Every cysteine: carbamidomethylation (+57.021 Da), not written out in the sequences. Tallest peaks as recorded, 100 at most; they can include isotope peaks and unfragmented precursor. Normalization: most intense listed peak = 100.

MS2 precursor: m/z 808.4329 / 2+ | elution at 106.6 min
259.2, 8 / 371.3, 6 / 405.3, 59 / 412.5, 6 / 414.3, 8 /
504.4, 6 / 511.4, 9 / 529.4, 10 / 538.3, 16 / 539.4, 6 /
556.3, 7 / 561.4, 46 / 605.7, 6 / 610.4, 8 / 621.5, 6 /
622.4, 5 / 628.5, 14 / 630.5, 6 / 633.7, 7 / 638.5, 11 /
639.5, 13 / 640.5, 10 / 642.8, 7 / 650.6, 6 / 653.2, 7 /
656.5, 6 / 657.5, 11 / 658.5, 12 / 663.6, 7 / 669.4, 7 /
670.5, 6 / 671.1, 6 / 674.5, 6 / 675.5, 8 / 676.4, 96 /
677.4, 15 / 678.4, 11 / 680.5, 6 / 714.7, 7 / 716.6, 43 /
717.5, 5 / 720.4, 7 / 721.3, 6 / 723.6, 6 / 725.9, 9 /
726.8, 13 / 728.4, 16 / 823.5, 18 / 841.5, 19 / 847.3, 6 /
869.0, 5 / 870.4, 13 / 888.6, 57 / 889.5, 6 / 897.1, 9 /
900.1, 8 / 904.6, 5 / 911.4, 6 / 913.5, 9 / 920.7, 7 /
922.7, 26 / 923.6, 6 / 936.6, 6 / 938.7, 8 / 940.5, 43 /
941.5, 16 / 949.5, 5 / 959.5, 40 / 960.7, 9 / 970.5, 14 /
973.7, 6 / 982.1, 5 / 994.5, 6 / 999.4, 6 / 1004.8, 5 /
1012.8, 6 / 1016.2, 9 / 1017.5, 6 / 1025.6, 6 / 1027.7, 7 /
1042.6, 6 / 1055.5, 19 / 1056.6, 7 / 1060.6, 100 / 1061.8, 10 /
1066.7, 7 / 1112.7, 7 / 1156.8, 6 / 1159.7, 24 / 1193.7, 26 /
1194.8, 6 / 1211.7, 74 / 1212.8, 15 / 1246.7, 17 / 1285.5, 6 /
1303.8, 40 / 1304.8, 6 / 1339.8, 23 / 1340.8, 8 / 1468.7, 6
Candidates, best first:
#1 LAQGSVTAIVDGVKEE (99%)
Modified residues: none; Chemical formula: C69H118N18O26; Mass error: +3.0 ppm; Explained intensity: 66%; Bond coverage: 13 of 15; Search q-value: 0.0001; Source protein: Exodeoxyribonuclease 7 large subunit (xseA, Q6MR97); Protein positions: 453-468; Order not shown by the fragments: L1-A2
Peak identities:
259.2	y2-18
405.3	y3
504.4	y4
538.3	b6-18
556.3	b6
561.4	y5
639.5	b7-18
657.5	b7
676.4	y6
677.4	y6 13C
716.6	y14(2+)
728.4	b8
823.5	b9-18
841.5	b9
888.6	y8
889.5	y8 13C
922.7	b10-18
940.5	b10
959.5	y9
1027.7	a11
1042.6	y10-18
1055.5	b11
1056.6	b11 13C
1060.6	y10
1061.8	y10 13C
1112.7	b12
1159.7	y11
1193.7	b13-18
1211.7	b13
1212.8	b13 13C
1246.7	y12
1303.8	y13
1304.8	y13 13C
1339.8	b14
1340.8	b14 13C

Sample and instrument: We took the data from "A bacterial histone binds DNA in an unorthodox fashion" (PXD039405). Whole cell extracts or sucrose-gradient fractions digested with LysC/trypsin (iST PreOmics kit); nano-LC C18 with DMSO/formic acid gradients; data-dependent positive mode on Q Exactive (HCD) or LTQ Orbitrap Velos (CID); MaxQuant label-free quantification. Conditions of this sample: organism: Bdellovibrio bacteriovorus; material: cells; extract: sucrose gradient top fraction (soluble cytosolic proteins); method: LTQ Orbitrap Velos, CID, 120 min stepped gradient. Cleavage enzyme: trypsin. Fragmentation technique: CID. Fragment masses are of low resolution, good to about 0.5 m/z.